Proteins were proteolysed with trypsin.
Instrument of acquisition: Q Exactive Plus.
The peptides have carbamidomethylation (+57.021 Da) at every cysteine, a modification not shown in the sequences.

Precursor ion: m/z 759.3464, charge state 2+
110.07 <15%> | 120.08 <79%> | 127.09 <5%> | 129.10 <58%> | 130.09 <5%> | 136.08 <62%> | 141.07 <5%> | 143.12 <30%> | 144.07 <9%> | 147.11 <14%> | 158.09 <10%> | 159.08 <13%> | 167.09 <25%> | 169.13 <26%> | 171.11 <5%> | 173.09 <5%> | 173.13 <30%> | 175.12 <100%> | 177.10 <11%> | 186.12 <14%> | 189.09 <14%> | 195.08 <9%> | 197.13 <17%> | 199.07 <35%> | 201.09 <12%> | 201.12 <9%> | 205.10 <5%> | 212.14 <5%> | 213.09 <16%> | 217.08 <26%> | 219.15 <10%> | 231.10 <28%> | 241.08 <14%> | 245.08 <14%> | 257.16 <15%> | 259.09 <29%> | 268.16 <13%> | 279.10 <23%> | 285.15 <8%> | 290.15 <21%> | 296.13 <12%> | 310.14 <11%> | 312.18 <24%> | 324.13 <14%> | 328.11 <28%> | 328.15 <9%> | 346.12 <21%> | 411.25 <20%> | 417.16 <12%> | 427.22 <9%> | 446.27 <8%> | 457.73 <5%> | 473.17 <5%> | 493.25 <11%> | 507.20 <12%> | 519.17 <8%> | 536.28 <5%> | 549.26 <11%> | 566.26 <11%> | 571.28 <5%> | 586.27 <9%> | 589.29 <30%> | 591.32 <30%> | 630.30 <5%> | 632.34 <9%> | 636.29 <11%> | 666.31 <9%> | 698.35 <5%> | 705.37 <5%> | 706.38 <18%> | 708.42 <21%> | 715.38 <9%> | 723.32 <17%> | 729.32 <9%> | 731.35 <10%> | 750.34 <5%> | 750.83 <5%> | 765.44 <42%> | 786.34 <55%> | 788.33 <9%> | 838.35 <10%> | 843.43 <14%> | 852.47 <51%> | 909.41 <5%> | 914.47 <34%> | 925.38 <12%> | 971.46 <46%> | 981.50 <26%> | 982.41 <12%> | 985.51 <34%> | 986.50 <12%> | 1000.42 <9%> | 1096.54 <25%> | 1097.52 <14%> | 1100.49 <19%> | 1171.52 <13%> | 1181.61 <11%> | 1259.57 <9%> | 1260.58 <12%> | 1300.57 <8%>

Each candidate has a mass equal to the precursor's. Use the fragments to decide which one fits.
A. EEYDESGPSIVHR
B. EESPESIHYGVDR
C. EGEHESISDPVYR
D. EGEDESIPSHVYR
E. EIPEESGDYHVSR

The peptide is EEYDESGPSIVHR (A).

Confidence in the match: 99%
Labelled peaks:
m/z 175.12: y1
m/z 312.18: y2
m/z 411.25: y3
m/z 708.42: y6
m/z 765.44: y7
m/z 852.47: y8
m/z 981.50: y9
m/z 1096.54: y10
m/z 630.30: y11++
m/z 259.09: b2
m/z 158.09: y1-NH3
m/z 241.08: b2-H2O
m/z 519.17: b4-H2O
m/z 231.10: a2
m/z 750.34: p-H2O++
m/z 750.83: p-NH3++
m/z 110.07: immonium H
m/z 136.08: immonium Y